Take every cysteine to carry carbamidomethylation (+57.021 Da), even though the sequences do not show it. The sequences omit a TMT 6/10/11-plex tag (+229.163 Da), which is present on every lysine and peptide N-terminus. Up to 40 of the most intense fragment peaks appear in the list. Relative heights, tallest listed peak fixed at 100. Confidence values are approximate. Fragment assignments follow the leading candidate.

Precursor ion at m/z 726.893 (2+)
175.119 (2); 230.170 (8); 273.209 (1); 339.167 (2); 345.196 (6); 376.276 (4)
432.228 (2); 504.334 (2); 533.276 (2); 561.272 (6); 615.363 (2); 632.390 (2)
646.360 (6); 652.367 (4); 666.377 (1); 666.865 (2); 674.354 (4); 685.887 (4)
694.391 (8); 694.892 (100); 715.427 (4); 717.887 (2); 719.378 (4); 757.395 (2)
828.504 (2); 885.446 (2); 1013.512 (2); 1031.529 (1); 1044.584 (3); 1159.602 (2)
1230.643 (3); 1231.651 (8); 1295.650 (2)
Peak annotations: [(230.170, "tag ion"), (345.196, "b1+"), (376.276, "y1+"), (432.228, "b2+"), (504.334, "y2+"), (533.276, "a3+"), (561.272, "b3+"), (615.363, "y3-NH3+"), (632.390, "y3+"), (646.360, "a4+"), (674.354, "b4+"), (694.892, "parent-CH4SO++"), (715.427, "y4-CH4SO+"), (717.887, "parent-H2O++"), (757.395, "b5-CH4SO+"), (885.446, "b6-CH4SO+"), (1013.512, "b7-CH4SO+"), (1044.584, "y7-CH4SO+")]
Possible peptides:
1. DSEIM(+15.99)QQK (99%)
Mods: oxidation on M5
Formula: C55[13C]8H107N13[15N]2O21S
Share of listed intensity explained: 77%
Backbone bonds with an ion: 7 of 7
Order not fixed by the main ion series: none

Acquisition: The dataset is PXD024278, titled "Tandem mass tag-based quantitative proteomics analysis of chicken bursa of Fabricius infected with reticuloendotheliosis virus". The origin of the sample is Gallus gallus. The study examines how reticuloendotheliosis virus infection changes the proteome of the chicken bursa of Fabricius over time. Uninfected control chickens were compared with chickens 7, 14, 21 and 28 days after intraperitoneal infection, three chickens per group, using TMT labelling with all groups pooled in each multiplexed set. Recorded for this sample: strain: specific-pathogen-free chicken; material: bursa of Fabricius; fraction: 5. Proteins were digested with trypsin. MS instrument: Q Exactive Plus | fragmentation: HCD.